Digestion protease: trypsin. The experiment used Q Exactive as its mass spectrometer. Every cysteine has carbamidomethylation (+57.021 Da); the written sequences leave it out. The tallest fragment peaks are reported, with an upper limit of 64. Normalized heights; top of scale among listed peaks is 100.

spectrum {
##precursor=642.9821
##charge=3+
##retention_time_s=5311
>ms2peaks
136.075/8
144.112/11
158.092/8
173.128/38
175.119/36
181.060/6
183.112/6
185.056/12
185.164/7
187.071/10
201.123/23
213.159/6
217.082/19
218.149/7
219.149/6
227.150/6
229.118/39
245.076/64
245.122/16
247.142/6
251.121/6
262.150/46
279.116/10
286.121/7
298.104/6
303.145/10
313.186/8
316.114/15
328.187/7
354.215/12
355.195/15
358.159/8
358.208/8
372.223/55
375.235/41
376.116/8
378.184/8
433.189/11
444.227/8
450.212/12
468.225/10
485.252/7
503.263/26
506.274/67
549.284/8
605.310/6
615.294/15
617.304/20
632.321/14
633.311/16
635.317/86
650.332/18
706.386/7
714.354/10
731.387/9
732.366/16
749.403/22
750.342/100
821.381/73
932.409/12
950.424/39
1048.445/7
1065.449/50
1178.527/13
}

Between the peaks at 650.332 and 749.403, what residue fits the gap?
The interval measures 99.071 and matches valine (V), residue mass 99.068.

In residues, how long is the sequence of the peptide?
Length: 16 residues.

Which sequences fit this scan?
- SIK[Carbamyl]MFVLDEADEMLSR, 0.90

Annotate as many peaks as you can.
175.119: y1, 262.150: y2, 375.235: y3, 506.274: y4, 635.317: y5, 750.342: y6, 821.381: y7, 950.424: y8, 1065.449: y9, 1178.527: y10, 201.123: b2, 372.223: b3, 503.263: b4, 650.332: b5, 749.403: b6, 158.092: y1-NH3, 245.122: y2-NH3, 358.208: y3-NH3, 617.304: y5-H2O, 932.409: y8-H2O, 183.112: b2-H2O, 354.215: b3-H2O, 355.195: b3-NH3, 485.252: b4-H2O, 632.321: b5-H2O, 633.311: b5-NH3, 731.387: b6-H2O, 732.366: b6-NH3, 173.128: a2, 185.164: int VL-CO, 187.071: int AD, 213.159: int VL, 217.082: int DE-CO, 219.149: int FV-CO, 229.118: int LD, 245.076: int DE, 247.142: int FV, 251.121: int MF-CO, 279.116: int MF, 298.104: int DEA-H2O, 316.114: int DEA, 328.187: int VLD, 358.159: int LDE, 376.116: int DEM, 378.184: int MFV, 549.284: int K[Carbamyl]MFV

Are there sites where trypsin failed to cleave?
No missed cleavages.

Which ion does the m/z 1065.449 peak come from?
m/z 1065.449, ion y9, the last 9 residues (DEADEMLSR), charge 1+.

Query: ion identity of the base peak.
Peak m/z 750.342 -> y6: the last 6 residues (DEMLSR), charge 1+.

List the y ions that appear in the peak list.
y1, y2, y3, y4, y5, y6, y7, y8, y9 and y10.